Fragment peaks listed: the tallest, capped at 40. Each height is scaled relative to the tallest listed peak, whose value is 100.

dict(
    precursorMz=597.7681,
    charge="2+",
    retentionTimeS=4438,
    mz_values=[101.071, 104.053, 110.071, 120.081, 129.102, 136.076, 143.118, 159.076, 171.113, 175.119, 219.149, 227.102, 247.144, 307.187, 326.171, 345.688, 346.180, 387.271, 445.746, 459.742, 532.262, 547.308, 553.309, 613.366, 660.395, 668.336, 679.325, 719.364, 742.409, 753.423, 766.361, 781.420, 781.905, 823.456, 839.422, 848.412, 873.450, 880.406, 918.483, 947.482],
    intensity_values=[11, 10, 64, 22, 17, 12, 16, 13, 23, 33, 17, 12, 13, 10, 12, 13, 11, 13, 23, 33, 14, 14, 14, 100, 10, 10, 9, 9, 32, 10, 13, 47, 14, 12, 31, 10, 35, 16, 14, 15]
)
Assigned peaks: 101.071 (imm(Q)); 120.081 (imm(F)); 159.076 (a2); 175.119 (y1); 346.180 (y3); 532.262 (y4); 679.325 (y5); 766.361 (y6); 880.406 (y7)
Candidate: DAQNSFWNGR, probability 0.99
Formula: C51H71N17O17 | Monoisotopic mass: 1193.5214 Da | Intensity explained: 18% | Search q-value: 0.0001

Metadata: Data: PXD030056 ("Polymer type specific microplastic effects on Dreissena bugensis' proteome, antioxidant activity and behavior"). The origin of the sample is Dreissena rostriformis bugensis. Sample details: material: digestive gland. Digested with trypsin. The instrument used was Q Exactive HF-X.